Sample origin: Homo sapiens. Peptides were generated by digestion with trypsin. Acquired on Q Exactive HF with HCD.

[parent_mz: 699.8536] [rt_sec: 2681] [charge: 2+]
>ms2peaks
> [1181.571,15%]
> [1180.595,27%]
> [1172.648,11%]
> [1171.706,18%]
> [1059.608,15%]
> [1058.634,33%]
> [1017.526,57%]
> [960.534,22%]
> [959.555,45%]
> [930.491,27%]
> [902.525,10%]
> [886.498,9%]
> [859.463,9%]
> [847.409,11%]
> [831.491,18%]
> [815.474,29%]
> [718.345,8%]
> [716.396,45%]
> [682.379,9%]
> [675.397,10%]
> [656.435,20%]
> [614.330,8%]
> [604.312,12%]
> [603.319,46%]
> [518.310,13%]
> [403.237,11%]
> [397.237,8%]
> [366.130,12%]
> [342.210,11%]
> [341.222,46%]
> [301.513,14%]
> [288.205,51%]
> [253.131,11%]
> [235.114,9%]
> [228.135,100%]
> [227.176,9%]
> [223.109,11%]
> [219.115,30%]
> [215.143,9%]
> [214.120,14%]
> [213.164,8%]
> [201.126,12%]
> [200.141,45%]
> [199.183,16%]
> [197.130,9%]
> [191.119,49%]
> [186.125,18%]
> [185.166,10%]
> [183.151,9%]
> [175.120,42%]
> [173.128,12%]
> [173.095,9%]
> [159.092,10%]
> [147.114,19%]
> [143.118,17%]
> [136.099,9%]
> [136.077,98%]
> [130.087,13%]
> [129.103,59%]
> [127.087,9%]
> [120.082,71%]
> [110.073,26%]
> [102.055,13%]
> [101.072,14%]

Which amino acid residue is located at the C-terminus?
Arginine, R.

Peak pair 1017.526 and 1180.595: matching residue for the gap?
Between the peaks lies a gap of 163.069, matching tyrosine (Y), for which the residue mass is 163.063.

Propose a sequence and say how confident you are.
AFYSDVIAEDLR
Confidence: high, 99%
Alternatives: none close

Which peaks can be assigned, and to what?
- imm(E), 102.06
- imm(F), 120.08
- imm(Y), 136.08
- y1, 175.12
- a2, 191.12
- b2, 219.12
- y2, 288.21
- int(YSD), 366.13
- y3, 403.24
- y5, 603.32
- y6, 716.40
- y7, 815.47
- y8, 930.49
- y9, 1017.53
- y10, 1180.60